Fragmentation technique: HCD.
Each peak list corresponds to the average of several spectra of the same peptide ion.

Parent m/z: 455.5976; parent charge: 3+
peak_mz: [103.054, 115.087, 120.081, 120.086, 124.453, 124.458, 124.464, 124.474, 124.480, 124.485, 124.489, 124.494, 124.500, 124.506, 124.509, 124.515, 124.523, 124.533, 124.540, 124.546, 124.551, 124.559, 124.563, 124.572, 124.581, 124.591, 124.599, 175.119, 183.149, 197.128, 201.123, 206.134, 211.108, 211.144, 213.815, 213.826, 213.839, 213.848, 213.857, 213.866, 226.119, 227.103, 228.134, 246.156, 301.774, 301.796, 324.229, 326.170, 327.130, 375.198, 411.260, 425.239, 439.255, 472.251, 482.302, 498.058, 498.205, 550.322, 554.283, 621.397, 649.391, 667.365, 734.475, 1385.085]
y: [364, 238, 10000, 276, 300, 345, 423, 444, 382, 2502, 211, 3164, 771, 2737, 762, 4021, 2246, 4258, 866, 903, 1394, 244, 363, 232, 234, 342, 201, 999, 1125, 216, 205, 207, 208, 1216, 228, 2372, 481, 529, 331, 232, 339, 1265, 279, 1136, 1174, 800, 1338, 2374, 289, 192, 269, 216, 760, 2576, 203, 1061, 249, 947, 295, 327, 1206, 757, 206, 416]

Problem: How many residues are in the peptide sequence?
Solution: Number of residues: 12.

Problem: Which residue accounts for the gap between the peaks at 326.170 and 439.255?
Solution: Here the gap is 113.085, a match for leucine or isoleucine (L/I) with its residue mass of 113.084.

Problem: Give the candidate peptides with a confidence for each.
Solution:
#1 LPDLVEILPEAR, 0.99

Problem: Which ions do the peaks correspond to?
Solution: 175.119: y1 | 183.149: a2 | 211.144: b2 | 246.156: y2 | 326.170: b3 | 375.198: y3 | 411.260: a4 | 439.255: b4 | 472.251: y4 | 667.365: b6

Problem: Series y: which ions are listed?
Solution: y1, y2, y3 and y4.

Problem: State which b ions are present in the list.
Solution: b2, b3, b4 and b6.

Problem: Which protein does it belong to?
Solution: Coupling protein TraD (traD, P09130), residues 433 to 444.